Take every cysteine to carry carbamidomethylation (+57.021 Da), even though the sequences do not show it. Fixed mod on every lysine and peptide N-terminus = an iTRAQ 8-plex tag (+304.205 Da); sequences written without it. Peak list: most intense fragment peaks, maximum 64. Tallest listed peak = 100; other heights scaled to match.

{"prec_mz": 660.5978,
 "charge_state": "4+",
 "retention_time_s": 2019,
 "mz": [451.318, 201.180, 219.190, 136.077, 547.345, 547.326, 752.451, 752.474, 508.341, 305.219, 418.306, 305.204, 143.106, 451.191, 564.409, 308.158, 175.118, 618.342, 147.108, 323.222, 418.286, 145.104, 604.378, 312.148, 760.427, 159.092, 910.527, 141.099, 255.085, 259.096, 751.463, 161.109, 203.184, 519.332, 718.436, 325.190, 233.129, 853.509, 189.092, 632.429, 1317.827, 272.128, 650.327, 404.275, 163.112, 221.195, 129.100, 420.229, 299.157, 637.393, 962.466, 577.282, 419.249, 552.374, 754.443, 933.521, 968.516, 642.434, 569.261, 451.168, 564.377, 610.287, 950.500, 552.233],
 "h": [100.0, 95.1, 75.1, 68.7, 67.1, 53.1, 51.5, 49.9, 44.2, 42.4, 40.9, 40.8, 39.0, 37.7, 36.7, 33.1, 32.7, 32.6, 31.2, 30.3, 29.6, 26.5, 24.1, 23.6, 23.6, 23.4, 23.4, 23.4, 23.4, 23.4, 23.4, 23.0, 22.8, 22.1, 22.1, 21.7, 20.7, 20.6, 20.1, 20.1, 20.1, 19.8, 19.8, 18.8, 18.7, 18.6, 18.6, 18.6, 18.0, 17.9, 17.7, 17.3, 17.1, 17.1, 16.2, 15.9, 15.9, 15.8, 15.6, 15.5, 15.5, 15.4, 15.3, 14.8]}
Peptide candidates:
1. SEESPQVAYTFDAGPNAVLIAR 60%
Neutral mass: 2638.362 Da
Identified fragments:
ion	m/z
y1 +R	175.118
y6	642.434
y8 +PN	853.509
b3 +SEE	650.327
b6 +SPQ	962.466
imm(Y)	136.077

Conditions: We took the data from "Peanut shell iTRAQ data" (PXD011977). The material is from Arachis hypogaea. Conditions of this sample: run type: fraction series; material: shell; extract: high-pH reversed-phase peptide fraction; itraq channels: mixed treatment conditions. The enzyme used for digestion was trypsin. Acquisition instrument: TripleTOF 5600.